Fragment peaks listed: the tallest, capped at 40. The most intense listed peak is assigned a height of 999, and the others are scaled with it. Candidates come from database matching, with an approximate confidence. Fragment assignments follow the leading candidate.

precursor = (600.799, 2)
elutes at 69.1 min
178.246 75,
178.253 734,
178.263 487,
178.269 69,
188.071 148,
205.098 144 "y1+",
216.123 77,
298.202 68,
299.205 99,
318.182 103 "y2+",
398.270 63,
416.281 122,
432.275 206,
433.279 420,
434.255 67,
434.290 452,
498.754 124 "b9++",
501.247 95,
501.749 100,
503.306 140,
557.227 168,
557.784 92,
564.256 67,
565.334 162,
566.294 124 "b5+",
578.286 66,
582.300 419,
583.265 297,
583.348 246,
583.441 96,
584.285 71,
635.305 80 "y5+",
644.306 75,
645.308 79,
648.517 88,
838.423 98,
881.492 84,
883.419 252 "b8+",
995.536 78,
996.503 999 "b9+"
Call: HSIDITSELW, 0.90
Modifications: none
Calculated mass: 1199.5823 Da
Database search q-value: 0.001
Protein: Breast cancer metastasis-suppressor 1-like protein (BRMS1L, Q5PSV4)
Protein positions: 173-182
Taxon: Homo sapiens
Observed mass: 1199.583 Da
Order not fixed by the main ion series: H1-I5, T6-E8

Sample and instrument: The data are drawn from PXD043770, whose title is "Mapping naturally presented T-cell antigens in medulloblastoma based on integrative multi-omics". Species of origin: Homo sapiens. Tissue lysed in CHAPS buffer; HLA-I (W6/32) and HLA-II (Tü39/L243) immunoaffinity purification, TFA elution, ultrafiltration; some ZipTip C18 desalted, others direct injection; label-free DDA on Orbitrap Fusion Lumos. Keep in mind that nobody digested this sample with a protease before measuring it. Fragmentation by CID; spectra measured on Orbitrap Fusion Lumos.